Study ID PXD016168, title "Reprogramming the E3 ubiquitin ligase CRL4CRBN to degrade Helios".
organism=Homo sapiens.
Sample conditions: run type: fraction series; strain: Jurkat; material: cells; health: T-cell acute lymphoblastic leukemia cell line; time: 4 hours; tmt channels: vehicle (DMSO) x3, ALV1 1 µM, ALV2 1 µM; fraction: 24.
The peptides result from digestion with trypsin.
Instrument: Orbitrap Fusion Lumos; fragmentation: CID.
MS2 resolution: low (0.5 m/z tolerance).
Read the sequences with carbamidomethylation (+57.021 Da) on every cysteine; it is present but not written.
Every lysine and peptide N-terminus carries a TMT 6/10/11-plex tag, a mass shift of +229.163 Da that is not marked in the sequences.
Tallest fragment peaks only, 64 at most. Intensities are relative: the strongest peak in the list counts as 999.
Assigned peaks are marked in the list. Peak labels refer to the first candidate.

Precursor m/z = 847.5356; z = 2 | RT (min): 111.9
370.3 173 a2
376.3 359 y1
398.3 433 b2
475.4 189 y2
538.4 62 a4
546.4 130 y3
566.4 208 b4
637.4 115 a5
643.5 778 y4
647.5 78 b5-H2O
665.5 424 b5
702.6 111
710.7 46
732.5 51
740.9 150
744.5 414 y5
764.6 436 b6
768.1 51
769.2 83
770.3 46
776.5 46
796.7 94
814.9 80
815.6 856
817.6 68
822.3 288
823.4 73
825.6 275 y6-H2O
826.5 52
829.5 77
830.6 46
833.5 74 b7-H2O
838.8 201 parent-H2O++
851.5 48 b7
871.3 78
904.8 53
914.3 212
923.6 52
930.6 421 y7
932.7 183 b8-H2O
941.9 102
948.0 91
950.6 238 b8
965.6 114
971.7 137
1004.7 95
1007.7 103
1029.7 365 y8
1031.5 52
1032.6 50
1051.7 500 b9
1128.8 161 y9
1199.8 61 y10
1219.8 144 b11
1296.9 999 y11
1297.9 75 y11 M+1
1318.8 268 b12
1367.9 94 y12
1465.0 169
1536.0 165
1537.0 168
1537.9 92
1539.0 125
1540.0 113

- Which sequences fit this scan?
  PAPAVVSVTPAVK
Conf.: high

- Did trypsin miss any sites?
  Zero.

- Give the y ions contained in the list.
  y1, y2, y3, y4, y5, y7, y8, y9, y10, y11 and y12.

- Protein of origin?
  Integrator complex subunit 12 (INTS12, Q96CB8), residues 230 to 242.